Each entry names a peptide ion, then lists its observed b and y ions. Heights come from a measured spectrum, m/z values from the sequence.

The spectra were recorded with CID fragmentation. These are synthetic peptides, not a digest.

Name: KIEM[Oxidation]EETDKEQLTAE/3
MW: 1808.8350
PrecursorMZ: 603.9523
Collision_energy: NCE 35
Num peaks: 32
186.118 1 b3^2
219.098 8 y2
242.186 2 b2
320.145 5 y3
324.157 1 b5^2
371.229 1 b3
388.678 1 b6^2
433.229 5 y4
439.202 3 b7^2
467.230 1 y8^2
518.264 3 b4
560.763 17 b9^2
561.288 5 y5
582.275 15 y10^2
625.284 4 b10^2
647.307 1 b5
689.314 18 b11^2
690.330 4 y6
720.314 1 y12^2
745.856 37 b12^2
776.349 3 b6
784.835 2 y13^2
796.380 77 b13^2
818.425 2 y7
831.898 100 b14^2
841.377 1 y14^2
877.397 2 b7
933.452 1 y8
992.424 2 b8
1034.500 1 y9
1163.543 1 y10
1292.585 1 y11

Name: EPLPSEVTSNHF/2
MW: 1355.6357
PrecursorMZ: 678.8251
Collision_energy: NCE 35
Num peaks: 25
227.103 1 b2
303.145 3 y2
340.187 2 b3
417.188 4 y3
417.193 4 y7^2
437.239 1 b4
504.220 18 y4
509.235 100 y9^2
524.271 1 b5
565.777 22 y10^2
596.286 14 b11^2
605.268 47 y5
614.304 3 y11^2
653.314 2 b6
704.336 19 y6
752.383 1 b7
833.379 11 y7
853.430 1 b8
920.411 5 y8
940.462 1 b9
1017.464 20 y9
1054.505 1 b10
1130.548 1 y10
1191.564 1 b11
1227.600 1 y11

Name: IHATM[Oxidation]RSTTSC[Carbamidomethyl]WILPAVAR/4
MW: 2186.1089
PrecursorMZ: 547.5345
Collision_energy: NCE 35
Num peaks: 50
173.116 1 y3^2
175.119 2 y1
212.121 1 b4^2
246.156 2 y2
251.150 2 b2
257.161 28 y5^2
305.489 1 b8^3
313.703 11 y6^2
322.187 1 b3
339.171 1 b9^3
345.224 5 y3
368.182 1 b10^3
370.245 2 y7^2
416.262 9 y4
421.525 2 b11^3
423.235 2 b4
463.285 3 y8^2
483.552 21 b12^3
508.253 2 b9^2
513.314 100 y5
539.956 2 y14^3
543.300 1 y9^2
551.769 1 b10^2
558.941 38 b14^3
570.270 1 b5
586.816 1 y10^2
591.292 2 b15^3
622.650 2 y16^3
626.398 28 y6
631.784 12 b11^2
637.340 1 y11^2
647.994 3 b17^3
671.673 3 b18^3
692.016 18 y18^3
724.824 51 b12^2
731.380 3 y13^2
739.482 8 y7
781.366 84 b13^2
809.430 1 y14^2
813.404 1 b7
837.908 30 b14^2
886.435 1 b15^2
914.451 1 b8
921.953 1 b16^2
925.562 1 y8
933.472 1 y16^2
971.487 1 b17^2
1015.499 1 b9
1102.531 1 b10
1262.562 1 b11

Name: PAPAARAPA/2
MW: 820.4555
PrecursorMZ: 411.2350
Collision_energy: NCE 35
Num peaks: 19
169.097 14 b2
187.108 1 y2
243.145 1 y5^2
258.145 1 y3
266.150 1 b3
278.664 1 y6^2
282.666 1 b6^2
318.185 1 b7^2
327.190 100 y7^2
337.187 1 b4
362.709 5 y8^2
366.711 1 b8^2
414.246 1 y4
485.283 5 y5
556.320 4 y6
564.325 1 b6
635.362 1 b7
653.373 44 y7
724.410 1 y8

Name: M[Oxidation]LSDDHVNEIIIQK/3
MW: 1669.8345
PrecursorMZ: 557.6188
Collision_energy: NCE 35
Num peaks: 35
194.631 1 y3^2
251.173 1 y4^2
261.127 8 b2
275.171 1 y2
307.715 1 y5^2
348.159 1 b3
358.139 3 b6^2
372.237 1 y6^2
388.255 5 y3
407.674 3 b7^2
429.258 1 y7^2
463.186 3 b4
464.695 2 b8^2
478.792 2 y8^2
501.340 10 y4
529.216 6 b9^2
547.322 2 y9^2
578.213 1 b5
585.758 3 b10^2
604.835 14 y10^2
614.424 3 y5
642.300 2 b11^2
662.349 10 y11^2
698.842 2 b12^2
705.865 100 y12^2
715.272 3 b6
743.466 2 y6
762.407 12 y13^2
762.872 12 b13^2
814.340 1 b7
857.509 9 y7
956.578 2 y8
1057.426 1 b9
1170.510 1 b10
1283.594 1 b11

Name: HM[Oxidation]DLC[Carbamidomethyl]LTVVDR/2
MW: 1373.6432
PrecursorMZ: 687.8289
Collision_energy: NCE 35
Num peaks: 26
285.102 19 b2
290.146 7 y2
295.169 2 y5^2
337.125 2 b5^2
389.214 45 y3
393.667 6 b6^2
400.129 14 b3
444.191 6 b7^2
488.268 19 y8^2
488.283 19 y4
493.725 2 b8^2
513.213 11 b4
543.260 6 b9^2
589.330 29 y5
619.299 28 y10^2
673.243 22 b5
702.414 18 y6
786.327 8 b6
862.445 38 y7
887.375 5 b7
975.529 28 y8
986.443 9 b8
1085.512 7 b9
1090.556 100 y9
1200.539 22 b10
1237.592 29 y10

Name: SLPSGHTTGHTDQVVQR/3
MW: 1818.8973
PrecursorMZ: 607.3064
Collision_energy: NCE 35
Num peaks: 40
175.119 1 y1
201.123 3 b2
251.161 1 y4^2
298.176 1 b3
303.178 1 y2
315.190 1 y5^2
385.208 1 b4
402.246 1 y3
419.706 1 b9^2
423.227 1 y7^2
442.230 1 b5
488.236 1 b10^2
491.757 1 y8^2
501.314 1 y4
538.760 1 b11^2
570.791 1 y10^2
579.289 1 b6
596.273 2 b12^2
621.315 2 y11^2
629.373 3 y5
660.302 1 b13^2
680.336 1 b7
689.845 2 y12^2
709.837 2 b14^2
718.355 4 y13^2
744.400 2 y6
761.871 6 y14^2
781.384 1 b8
810.398 100 y15^2
823.400 1 b16^2
838.405 1 b9
845.448 2 y7
866.940 1 y16^2
975.464 1 b10
982.506 1 y8
1039.528 1 y9
1076.512 1 b11
1140.576 1 y10
1191.539 1 b12
1241.623 1 y11

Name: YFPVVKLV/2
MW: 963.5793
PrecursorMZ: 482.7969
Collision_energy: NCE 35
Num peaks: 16
231.170 2 y2
311.139 53 b2
327.731 61 y6^2
359.265 1 y3
367.715 1 b6^2
401.265 1 y7^2
408.192 1 b3
424.257 2 b7^2
458.334 2 y4
507.260 1 b4
557.402 2 y5
606.329 1 b5
654.455 100 y6
734.424 3 b6
801.523 1 y7
847.508 3 b7

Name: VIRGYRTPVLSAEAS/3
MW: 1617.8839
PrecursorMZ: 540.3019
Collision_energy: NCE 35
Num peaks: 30
177.087 3 y2
185.134 1 b3^2
213.160 1 b2
295.176 1 b5^2
306.130 1 y3
369.261 1 b3
373.227 1 b6^2
377.167 1 y4
423.751 2 b7^2
426.282 1 b4
464.199 2 y5
472.277 4 b8^2
515.780 2 y10^2
521.811 16 b9^2
577.283 1 y6
578.353 12 b10^2
589.346 1 b5
597.312 1 y11^2
621.870 5 b11^2
657.388 20 b12^2
676.351 1 y7
721.909 100 b13^2
745.447 1 b6
757.428 95 b14^2
760.415 1 y14^2
773.404 1 y8
846.494 1 b7
874.452 1 y9
943.547 1 b8
1042.616 1 b9

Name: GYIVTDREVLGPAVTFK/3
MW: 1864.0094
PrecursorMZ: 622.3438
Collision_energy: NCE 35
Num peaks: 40
198.118 1 y3^2
221.092 5 b2
283.171 1 y5^2
294.181 1 y2
331.697 27 y6^2
334.176 11 b3
360.208 19 y7^2
395.229 4 y3
403.214 1 b7^2
416.750 20 y8^2
433.245 7 b4
466.284 4 y9^2
467.735 6 b8^2
494.297 4 y4
517.269 70 b9^2
530.805 1 y10^2
534.292 5 b5
565.334 11 y5
573.811 100 b10^2
602.322 58 b11^2
608.856 2 y11^2
649.319 1 b6
650.848 1 b12^2
662.387 60 y6
666.370 13 y12^2
686.367 2 b13^2
716.893 23 y13^2
719.409 87 y7
735.901 7 b14^2
766.428 64 y14^2
786.425 2 b15^2
805.420 3 b7
822.970 33 y15^2
832.493 52 y8
931.561 2 y9
934.463 14 b8
1033.531 21 b9
1060.604 1 y10
1146.615 7 b10
1203.637 5 b11

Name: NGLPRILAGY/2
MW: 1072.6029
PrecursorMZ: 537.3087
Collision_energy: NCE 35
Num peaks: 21
172.072 2 b2
182.081 7 y1
239.103 8 y2
285.156 44 b3
310.140 7 y3
326.200 1 b6^2
382.208 1 b4
382.742 1 b7^2
395.235 3 y7^2
418.261 2 b8^2
423.224 2 y4
451.777 4 y8^2
480.287 2 y9^2
651.394 2 b6
692.409 1 y6
764.478 12 b7
789.462 100 y7
835.515 12 b8
892.536 5 b9
902.546 1 y8
959.567 1 y9

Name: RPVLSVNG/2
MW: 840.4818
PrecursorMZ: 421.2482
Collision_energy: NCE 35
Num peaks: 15
190.082 22 y2
254.161 5 b2
277.176 1 b5^2
289.151 4 y3
326.711 7 b6^2
353.230 5 b3
376.183 11 y4
383.732 100 b7^2
466.314 18 b4
489.267 3 y5
553.346 14 b5
588.335 2 y6
652.414 56 b6
685.388 1 y7
766.457 1 b7

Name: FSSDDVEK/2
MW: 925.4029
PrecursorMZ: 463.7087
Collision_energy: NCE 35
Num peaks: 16
147.113 1 y1
235.108 31 b2
276.155 1 y2
303.142 1 y5^2
322.140 1 b3
346.659 1 y6^2
375.224 3 y3
390.175 1 y7^2
437.167 3 b4
490.251 3 y4
552.194 2 b5
605.278 5 y5
651.262 1 b6
692.310 100 y6
779.342 26 y7
780.305 9 b7